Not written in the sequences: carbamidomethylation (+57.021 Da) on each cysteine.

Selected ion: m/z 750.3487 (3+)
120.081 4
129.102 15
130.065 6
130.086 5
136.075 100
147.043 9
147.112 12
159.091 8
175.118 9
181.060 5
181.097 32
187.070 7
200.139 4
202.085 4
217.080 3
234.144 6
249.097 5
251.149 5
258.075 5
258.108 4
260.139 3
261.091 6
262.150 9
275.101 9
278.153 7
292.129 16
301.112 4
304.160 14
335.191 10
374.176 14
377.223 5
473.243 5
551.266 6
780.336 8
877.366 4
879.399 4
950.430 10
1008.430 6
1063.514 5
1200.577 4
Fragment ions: y1 147.112; y2 234.144; y3 335.191; y5 551.266; y7 780.336; y8 879.399; y9 950.430; y10 1063.514; y11 1200.577; b2 292.129; y1-H2O 129.102; y1-NH3 130.086; b2-NH3 275.101; int(GE) 187.070; int(ES) 217.080; int(HL) 251.149; int(QE) 258.108; int(GEN) 301.112; imm. Y 136.075
Proposed peptide: YQESGENIQHLAVNDSETSK (confident, 99%)
Calculated mass: 2248.0244 Da | Intensity explained: 58% | Backbone bonds with an ion: 10 of 19 | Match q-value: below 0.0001 | Neutral mass: 2248.024 Da | Residues whose order the peaks leave open: Y1-Q2, E3-Q9, N14-D15, S16-E17

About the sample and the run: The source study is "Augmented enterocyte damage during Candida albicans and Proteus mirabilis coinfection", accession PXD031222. Organisms in this study: Candida albicans and Proteus mirabilis HI4320. The sample: strain: HI4320; medium: KBM cell culture medium; treatment: none (unconditioned medium); time: 5 h. The digestion used trypsin. Run on Q Exactive HF.